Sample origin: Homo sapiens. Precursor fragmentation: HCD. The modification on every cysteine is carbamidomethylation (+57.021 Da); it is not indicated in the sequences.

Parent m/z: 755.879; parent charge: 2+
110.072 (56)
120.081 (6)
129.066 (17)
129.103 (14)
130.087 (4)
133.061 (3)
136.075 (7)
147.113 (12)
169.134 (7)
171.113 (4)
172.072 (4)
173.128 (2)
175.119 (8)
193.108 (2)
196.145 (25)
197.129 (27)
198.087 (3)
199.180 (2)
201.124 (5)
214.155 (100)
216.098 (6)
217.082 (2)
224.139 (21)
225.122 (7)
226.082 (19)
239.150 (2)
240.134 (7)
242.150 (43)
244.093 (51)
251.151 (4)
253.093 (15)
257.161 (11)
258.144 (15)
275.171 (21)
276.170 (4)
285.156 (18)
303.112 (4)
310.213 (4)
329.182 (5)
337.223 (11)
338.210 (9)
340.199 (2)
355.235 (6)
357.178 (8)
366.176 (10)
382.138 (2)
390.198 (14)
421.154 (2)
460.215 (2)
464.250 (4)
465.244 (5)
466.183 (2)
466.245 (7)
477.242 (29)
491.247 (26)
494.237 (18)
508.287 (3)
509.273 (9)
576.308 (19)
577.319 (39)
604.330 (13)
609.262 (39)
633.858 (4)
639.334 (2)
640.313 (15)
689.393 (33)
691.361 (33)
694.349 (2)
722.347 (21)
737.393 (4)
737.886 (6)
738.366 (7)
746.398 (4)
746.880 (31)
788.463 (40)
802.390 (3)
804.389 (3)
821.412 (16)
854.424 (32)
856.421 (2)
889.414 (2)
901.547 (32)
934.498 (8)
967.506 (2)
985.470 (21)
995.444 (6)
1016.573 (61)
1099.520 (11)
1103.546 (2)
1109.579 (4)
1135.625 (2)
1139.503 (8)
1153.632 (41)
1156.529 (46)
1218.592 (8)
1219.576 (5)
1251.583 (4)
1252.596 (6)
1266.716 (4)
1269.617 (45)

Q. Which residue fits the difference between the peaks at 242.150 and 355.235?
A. A residue mass of 113.084, that of leucine or isoleucine (L/I), matches the observed gap of 113.085.

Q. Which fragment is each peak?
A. y1 = 147.113; y2 = 275.171; y3 = 390.198; y4 = 491.247; y5 = 604.330; y6 = 691.361; y7 = 854.424; y8 = 985.470; y10 = 1156.529; y11 = 1269.617; b2 = 242.150; b3 = 355.235; y1-H2O = 129.103; y1-NH3 = 130.087; y2-H2O = 257.161; y2-NH3 = 258.144; y10-NH3 = 1139.503; y11-NH3 = 1252.596; b2-H2O = 224.139; b2-NH3 = 225.122; b3-H2O = 337.223; b3-NH3 = 338.210; b5-H2O = 508.287; b5-NH3 = 509.273; b6-H2O = 639.334; b6-NH3 = 640.313; b7-H2O = 802.390; b10-H2O = 1103.546; b11-H2O = 1218.592; b11-NH3 = 1219.576; a2 = 214.155; precursor-H2O²⁺ = 746.880; internal-IG = 171.113; internal-GN = 172.072; internal-SL-CO = 173.128; internal-SL = 201.124; internal-DQ-CO = 216.098; internal-TD = 217.082; internal-DQ = 244.093; internal-IGN = 285.156; internal-GNM = 303.112; immonium Y = 136.075

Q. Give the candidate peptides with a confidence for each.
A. QIIGNMYSLTDQK
Confidence: 0.99

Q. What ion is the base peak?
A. m/z 214.155 is assigned as a2, that is, the first 2 residues (QI), charge 1+, minus CO.

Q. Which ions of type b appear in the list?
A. b2 and b3.

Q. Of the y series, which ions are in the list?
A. y1, y2, y3, y4, y5, y6, y7, y8, y10 and y11.

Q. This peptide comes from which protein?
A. Stalled ribosome sensor GCN1 (GCN1, Q92616), residues 1637 to 1649.